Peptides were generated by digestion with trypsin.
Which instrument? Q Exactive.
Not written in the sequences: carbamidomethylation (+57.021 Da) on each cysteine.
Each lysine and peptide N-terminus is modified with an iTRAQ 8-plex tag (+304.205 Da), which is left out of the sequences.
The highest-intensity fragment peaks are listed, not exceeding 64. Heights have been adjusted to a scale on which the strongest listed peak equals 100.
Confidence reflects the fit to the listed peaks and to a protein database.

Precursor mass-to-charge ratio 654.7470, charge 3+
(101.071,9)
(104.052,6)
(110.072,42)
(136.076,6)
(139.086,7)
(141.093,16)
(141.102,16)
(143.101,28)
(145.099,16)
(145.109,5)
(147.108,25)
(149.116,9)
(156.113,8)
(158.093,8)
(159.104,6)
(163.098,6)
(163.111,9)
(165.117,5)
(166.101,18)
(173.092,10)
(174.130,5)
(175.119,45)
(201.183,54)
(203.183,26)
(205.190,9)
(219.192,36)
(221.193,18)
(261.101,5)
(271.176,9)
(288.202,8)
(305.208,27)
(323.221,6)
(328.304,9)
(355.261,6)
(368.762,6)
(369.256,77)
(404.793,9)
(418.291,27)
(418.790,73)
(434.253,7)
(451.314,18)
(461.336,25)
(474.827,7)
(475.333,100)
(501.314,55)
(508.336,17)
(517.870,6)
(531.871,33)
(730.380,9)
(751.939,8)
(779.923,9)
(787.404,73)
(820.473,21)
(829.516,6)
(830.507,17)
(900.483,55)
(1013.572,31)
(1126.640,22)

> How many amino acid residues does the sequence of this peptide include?
The peptide is 14 residues long.

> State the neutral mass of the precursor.
Multiplying (m/z − 1.00728) by 3 gives a neutral mass of 1961.219 Da.

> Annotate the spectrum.
175.119,y1
288.202,y2
501.314,y5
730.380,y8
787.404,y9
900.483,y10
1013.572,y11
1126.640,y12
369.256,b1(2+)
418.790,b2(2+)
475.333,b3(2+)
531.871,b4(2+)
158.093,y1-NH3
271.176,y2-NH3
829.516,b12-NH3(2+)
305.208,cleaved tag

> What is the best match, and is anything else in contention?
KVLIIGGGDGGVLR
How sure: 99%
Other candidates: none in contention

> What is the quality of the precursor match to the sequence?
The theoretical m/z is 654.7488, which gives an error of -2.8 ppm.

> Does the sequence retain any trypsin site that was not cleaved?
Cleavage did not occur after K1; the total is 1.

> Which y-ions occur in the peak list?
y1, y2, y5, y8, y9, y10, y11 and y12.

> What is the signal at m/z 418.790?
It is b2(2+) at m/z 418.790: the first 2 residues (KV), charge 2+.